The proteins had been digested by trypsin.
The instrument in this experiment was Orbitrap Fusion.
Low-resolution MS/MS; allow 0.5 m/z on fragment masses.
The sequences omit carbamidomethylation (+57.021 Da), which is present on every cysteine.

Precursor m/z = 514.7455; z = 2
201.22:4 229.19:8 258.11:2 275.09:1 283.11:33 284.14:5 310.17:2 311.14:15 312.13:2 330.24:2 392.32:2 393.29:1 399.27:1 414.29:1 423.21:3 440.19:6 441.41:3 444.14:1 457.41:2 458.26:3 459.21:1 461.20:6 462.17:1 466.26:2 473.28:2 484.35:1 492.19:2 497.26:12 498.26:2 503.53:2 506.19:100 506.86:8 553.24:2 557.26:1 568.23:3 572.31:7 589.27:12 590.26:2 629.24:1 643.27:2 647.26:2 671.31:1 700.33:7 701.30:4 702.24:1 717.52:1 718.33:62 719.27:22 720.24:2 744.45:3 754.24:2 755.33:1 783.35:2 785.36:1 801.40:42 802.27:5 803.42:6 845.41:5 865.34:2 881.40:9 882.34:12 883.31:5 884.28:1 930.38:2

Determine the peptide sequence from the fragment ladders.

Precursor record: m/z 514.7455 | charge 2+ | neutral mass 1027.476 Da.

y series | from C-terminus | start H2O + H+ (19.018):
y(n) 461.20: +442.18 = a stretch that the mass alone does not identify
y(n) 589.27: +128.07 = K/Q
y(n) 718.33: +129.06 = E
y(n) 881.40: +163.07 = Y
MH+ - last y ion: 147.08 = F

b series from the N-terminal end, starting value H+ (1.007):
b2 311.14: +310.13 = a mass that would fit F + Y, or M(+15.99) + Y
b3 440.19: +129.05 = E
b4 568.23: +128.04 = K/Q
b5 754.24: +186.01 = W
b6 882.34: +128.10 = K/Q
Step from the last b ion to MH+ less water: 128.13 = K/Q

Match = FYEQWQK, mass (calc.) = 1027.476 Da. The masses do not tell K from Q, so that choice is not read from the ladders.

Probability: 0.99
Matched peaks: y3 +WQK 461.20; y4 +Q 589.27; y5 +E 718.33; y6 +Y 881.40; b2 +FY 311.14; b3 +E 440.19; b4 +Q 568.23; b5 +W 754.24; b6 +Q 882.34; y4-NH3 572.31; y5-H2O 700.33; b6-NH3 865.34; a2 283.11; precursor-H2O^2+ 506.19; y3 iso1 462.17; y4 iso1 590.26; y5 iso1 719.27; b5 iso1 755.33; b6 iso1 883.31